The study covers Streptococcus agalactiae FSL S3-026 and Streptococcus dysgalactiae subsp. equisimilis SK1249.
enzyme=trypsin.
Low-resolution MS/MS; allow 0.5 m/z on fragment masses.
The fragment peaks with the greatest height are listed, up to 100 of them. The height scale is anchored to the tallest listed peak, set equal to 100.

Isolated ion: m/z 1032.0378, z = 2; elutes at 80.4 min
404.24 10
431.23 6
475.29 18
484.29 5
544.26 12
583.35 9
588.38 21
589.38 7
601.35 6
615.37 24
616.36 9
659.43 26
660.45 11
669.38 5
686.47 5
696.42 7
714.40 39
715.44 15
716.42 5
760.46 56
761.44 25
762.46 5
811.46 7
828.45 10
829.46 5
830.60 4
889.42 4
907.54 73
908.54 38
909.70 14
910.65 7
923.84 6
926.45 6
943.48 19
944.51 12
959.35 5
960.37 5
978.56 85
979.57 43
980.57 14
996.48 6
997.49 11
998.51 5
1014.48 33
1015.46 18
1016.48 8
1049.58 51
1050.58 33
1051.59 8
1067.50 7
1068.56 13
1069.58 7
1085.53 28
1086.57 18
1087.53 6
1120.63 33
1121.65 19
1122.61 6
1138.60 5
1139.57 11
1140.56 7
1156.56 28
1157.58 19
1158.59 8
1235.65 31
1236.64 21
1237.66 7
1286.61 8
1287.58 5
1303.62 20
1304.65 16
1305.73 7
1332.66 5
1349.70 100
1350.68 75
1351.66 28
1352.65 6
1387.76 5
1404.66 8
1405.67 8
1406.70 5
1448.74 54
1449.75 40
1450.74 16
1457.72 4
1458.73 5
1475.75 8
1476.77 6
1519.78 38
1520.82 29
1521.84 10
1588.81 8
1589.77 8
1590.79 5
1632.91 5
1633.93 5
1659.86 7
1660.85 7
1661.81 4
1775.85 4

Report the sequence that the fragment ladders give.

With a charge of 2+, the precursor at m/z 1032.0378 amounts to 2062.061 Da as a neutral molecule.

From a start of water plus a proton (19.018), the y ions read from the C-terminal end:
y 404.24: +385.22 = a stretch of undetermined residues
y 475.29: +71.05 = A
y 588.38: +113.09 = L/I
y 659.43: +71.05 = A
y 760.46: +101.03 = T
y 907.54: +147.08 = F
y 978.56: +71.02 = A
y 1049.58: +71.02 = A
y 1120.63: +71.05 = A
y 1235.65: +115.02 = D
y 1349.70: +114.05 = N
y 1448.74: +99.04 = V
y 1519.78: +71.04 = A
y 1632.91: +113.13 = L/I
How far from the last y ion to MH+? 430.16 = a stretch of undetermined residues

Starting from a proton (1.007), the b series reads from the N-terminus:
b 431.23: +430.22 = a stretch of undetermined residues
b 544.26: +113.03 = L/I
b 615.37: +71.11 = A
b 714.40: +99.03 = V
b 828.45: +114.05 = N
b 943.48: +115.03 = D
b 1014.48: +71.00 = A
b 1085.53: +71.05 = A
b 1156.56: +71.03 = A
b 1303.62: +147.06 = F
b 1404.66: +101.04 = T
b 1475.75: +71.09 = A
b 1588.81: +113.06 = L/I
b 1659.86: +71.05 = A
Gap from the last b ion to MH+ - H2O: 385.20 = a stretch of undetermined residues

Sequence with mass gaps: <gap 430.22>LAVNDAAAFTALA<gap 385.22>. Leu and Ile weigh the same, so both are written L.

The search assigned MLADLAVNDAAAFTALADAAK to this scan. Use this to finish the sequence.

Gap 430.22 -> MLAD (430.189)
Gap 385.22 -> DAAK (385.196)
The peptide's calculated mass is 2062.040 Da.

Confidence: fairly confident
Peak identities:
1349.70	y14
978.56	y10
1350.68	y14 isotope
907.54	y9
760.46	y8
1448.74	y15
1049.58	y11
979.57	y10 isotope
1449.75	y15 isotope
714.40	b7
1519.78	y16
908.54	y9 isotope
1050.58	y11 isotope
1014.48	b10
1120.63	y12
1235.65	y13
1520.82	y16 isotope
1156.56	b12
1085.53	b11
659.43	y7
761.44	y8 isotope
615.37	b6
588.38	y6
1236.64	y13 isotope
1303.62	b13
943.48	b9
1157.58	b12 isotope
1121.65	y12 isotope
475.29	y5
1015.46	b10 isotope
1086.57	b11 isotope
1304.65	b13 isotope
715.44	b7 isotope
1068.56	b11-NH3
944.51	b9 isotope
544.26	b5
1139.57	b12-NH3
997.49	b10-NH3
660.45	y7 isotope
404.24	y4
828.45	b8
616.36	b6 isotope
1404.66	b14
1589.77	b16 isotope
1588.81	b16
1475.75	b15
1286.61	b13-NH3
1405.67	b14 isotope
696.42	b7-H2O
811.46	b8-NH3
1067.50	b11-H2O
1659.86	b17
1660.85	b17 isotope
589.38	y6 isotope
1069.58	b11-NH3 isotope
1140.56	b12-NH3 isotope
1476.77	b15 isotope
431.23	b4
996.48	b10-H2O
926.45	b9-NH3
1632.91	y17
1138.60	b12-H2O
1332.66	y14-NH3
998.51	b10-NH3 isotope
1458.73	b15-NH3
1287.58	b13-NH3 isotope
1633.93	y17 isotope
686.47	a7
1387.76	b14-NH3
829.46	b8 isotope
1457.72	b15-H2O
889.42	y9-H2O